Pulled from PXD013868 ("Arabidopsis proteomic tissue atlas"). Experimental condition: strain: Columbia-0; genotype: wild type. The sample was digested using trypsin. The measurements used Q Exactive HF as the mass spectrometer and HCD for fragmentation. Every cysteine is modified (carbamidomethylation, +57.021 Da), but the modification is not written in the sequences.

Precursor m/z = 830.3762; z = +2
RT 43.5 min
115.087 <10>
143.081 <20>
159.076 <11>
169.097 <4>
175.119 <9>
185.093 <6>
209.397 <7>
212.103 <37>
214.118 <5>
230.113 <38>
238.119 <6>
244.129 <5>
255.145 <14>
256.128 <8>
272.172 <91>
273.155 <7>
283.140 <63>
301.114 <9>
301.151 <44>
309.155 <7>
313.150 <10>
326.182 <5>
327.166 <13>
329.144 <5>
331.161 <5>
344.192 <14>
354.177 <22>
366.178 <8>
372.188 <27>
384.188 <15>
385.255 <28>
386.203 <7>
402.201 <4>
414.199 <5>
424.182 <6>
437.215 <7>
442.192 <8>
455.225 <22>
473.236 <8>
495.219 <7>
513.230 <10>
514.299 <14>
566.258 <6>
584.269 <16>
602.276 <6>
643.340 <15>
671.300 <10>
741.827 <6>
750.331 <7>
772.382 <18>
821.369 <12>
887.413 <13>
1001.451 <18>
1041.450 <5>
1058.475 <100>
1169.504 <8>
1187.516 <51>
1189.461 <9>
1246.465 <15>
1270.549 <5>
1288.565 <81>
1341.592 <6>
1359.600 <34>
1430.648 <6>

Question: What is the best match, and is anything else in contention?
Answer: AASAATEGNDEEELPR - firm

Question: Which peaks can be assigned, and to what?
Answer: a2 (115.087); b2 (143.081); int AS (159.076); y1 (175.119); b3-H2O (212.103); b3 (230.113); int AAT (244.129); y2-NH3 (255.145); y2 (272.172); a4 (273.155); b4-H2O (283.140); int EGN (301.114); b4 (301.151); int SAAT (331.161); a5 (344.192); b5-H2O (354.177); b5 (372.188); y3 (385.255); b6-H2O (455.225); b6 (473.236); y4 (514.299); b7-H2O (584.269); b7 (602.276); y5 (643.340); y12-H2O^2 (671.300); y14-H2O^2 (750.331); y6 (772.382); precursor-H2O^2 (821.369); y7 (887.413); y8 (1001.451); y9-NH3 (1041.450); y9 (1058.475); y10-H2O (1169.504); y10 (1187.516); y11-H2O (1270.549); y11 (1288.565); y12-H2O (1341.592); y12 (1359.600); y13 (1430.648)

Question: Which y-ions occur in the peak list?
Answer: y1, y2, y3, y4, y5, y6, y7, y8, y9, y10, y11, y12 and y13.